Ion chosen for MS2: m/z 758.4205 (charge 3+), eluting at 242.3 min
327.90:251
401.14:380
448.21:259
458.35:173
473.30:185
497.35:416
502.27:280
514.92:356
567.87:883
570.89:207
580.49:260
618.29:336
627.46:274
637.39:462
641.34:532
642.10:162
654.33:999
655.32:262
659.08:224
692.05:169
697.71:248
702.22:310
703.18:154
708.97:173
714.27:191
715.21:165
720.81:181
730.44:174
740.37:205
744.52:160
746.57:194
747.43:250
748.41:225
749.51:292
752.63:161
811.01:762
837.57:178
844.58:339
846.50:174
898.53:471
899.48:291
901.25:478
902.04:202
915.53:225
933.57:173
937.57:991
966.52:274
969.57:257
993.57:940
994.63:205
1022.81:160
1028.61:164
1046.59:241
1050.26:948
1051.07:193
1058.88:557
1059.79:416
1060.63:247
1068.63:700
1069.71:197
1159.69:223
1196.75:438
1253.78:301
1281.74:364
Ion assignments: 327.90 -> y5 2+; 580.49 -> b8 2+; 654.33 -> y5; 655.32 -> y5 13C; 714.27 -> y12 2+; 730.44 -> b4-NH3; 747.43 -> b4; 749.51 -> y6-H2O; 752.63 -> prec-H2O 3+; 837.57 -> y14 2+; 846.50 -> b5; 898.53 -> b14-H2O 2+; 901.25 -> y15 2+; 915.53 -> b6-H2O; 933.57 -> b6; 1028.61 -> b7-H2O; 1046.59 -> b7; 1050.26 -> b16 2+; 1159.69 -> b8
Match: [TMT6plex]-LEQFVSILMESIPPRER, very strong
Modified residues: a TMT 6/10/11-plex tag on the N-terminus
Elemental formula: C99[13C]4H170N25[15N]O29S
Calculated mass: 2272.2452 Da
Matched intensity: 29%
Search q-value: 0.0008
Protein's organism: Rattus norvegicus
Stretches of unproven order: L1-E2, M9-I12, P13-E16

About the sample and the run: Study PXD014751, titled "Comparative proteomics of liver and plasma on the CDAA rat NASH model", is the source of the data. Organism: Rattus norvegicus. Recorded for this sample: strain: Han Wistar (RjHan:WI); time: 12 weeks on diet; diet: CDAA and CSAA animals mixed in one TMT plex. Proteolytic enzyme: trypsin. Acquisition details: instrument Orbitrap Fusion Lumos, fragmentation CID. The fragment scans are low resolution (about ±0.5 m/z).